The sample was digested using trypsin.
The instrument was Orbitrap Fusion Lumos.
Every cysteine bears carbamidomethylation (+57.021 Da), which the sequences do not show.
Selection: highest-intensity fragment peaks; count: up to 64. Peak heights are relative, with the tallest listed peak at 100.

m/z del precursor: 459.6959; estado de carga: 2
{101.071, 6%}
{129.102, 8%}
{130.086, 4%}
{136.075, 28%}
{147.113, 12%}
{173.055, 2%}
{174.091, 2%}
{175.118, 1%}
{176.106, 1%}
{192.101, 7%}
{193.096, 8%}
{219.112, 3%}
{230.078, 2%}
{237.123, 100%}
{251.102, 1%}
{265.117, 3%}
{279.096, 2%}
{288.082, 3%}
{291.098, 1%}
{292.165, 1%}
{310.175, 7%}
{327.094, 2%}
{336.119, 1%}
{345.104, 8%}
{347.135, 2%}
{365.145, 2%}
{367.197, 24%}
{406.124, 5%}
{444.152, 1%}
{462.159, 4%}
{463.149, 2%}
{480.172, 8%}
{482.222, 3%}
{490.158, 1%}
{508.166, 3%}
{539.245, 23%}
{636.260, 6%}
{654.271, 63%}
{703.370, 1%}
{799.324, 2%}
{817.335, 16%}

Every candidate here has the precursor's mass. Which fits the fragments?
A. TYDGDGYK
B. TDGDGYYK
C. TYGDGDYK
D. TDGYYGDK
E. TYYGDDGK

A fits best.

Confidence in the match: near certain, 99%
Interpreted peaks:
  129.10 y1-H2O
  130.09 y1-NH3
  136.08 Y immonium
  147.11 y1
  173.06 int. DG
  230.08 int. GDG
  237.12 a2
  251.10 int. YD-CO
  265.12 b2
  279.10 int. YD
  288.08 int. DGD
  292.17 y2-H2O
  310.18 y2
  336.12 int. YDG
  345.10 int. DGDG
  367.20 y3
  482.22 y4
  539.25 y5
  636.26 y6-H2O
  654.27 y6
  799.32 y7-H2O
  817.34 y7